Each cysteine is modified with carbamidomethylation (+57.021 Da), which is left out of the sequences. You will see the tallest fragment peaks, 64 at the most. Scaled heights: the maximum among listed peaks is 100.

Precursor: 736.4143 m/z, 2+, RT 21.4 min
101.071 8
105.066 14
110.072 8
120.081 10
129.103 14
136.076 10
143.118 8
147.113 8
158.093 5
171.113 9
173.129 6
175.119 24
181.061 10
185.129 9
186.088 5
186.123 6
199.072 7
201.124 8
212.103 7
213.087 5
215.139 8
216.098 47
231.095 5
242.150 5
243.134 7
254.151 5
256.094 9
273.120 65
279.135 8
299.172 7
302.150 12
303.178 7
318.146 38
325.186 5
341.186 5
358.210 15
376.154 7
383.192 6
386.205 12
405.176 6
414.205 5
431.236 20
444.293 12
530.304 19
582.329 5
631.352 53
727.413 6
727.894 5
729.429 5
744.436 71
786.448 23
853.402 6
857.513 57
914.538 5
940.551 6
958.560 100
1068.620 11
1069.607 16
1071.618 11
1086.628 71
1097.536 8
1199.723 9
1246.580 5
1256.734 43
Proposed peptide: SQGLQTLLTVQQR, confident, 99%
Modified residues: none
Mass error: -0.9 ppm
Matched intensity: 72%
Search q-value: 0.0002
Organism: Vibrio cholerae
Observed mass: 1470.814 Da
Residues the ladder does not order: S1-Q2
Peak identities: 958.560 [y8], 744.436 [y6], 1086.628 [y9], 273.120 [b3], 857.513 [y7], 631.352 [y5], 216.098 [b2], 1256.734 [y11], 175.119 [y1], 431.236 [y3], 530.304 [y4], 1069.607 [y9-NH3], 358.210 [a4], 386.205 [b4], 1068.620 [y9-H2O], 1199.723 [y10], 171.113 [int. GL], 256.094 [b3-NH3], 201.124 [int. TV], 215.139 [int. TL], 143.118 [int. GL-CO], 101.071 [immonium Q], 303.178 [y2], 299.172 [int. QGL], 199.072 [b2-NH3], 727.413 [precursor-H2O++], 173.129 [int. TV-CO], 940.551 [y8-H2O], 414.205 [y3-NH3], 158.093 [y1-NH3], 242.150 [int. LQ], 186.088 [int. QG]

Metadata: Sample species: Vibrio cholerae O1 biovar El Tor str. N16961. The sample: strain: N16961; material: membrane fraction; fraction: gel band 10. Proteins were proteolysed with trypsin. Instrument used: Orbitrap Fusion Lumos.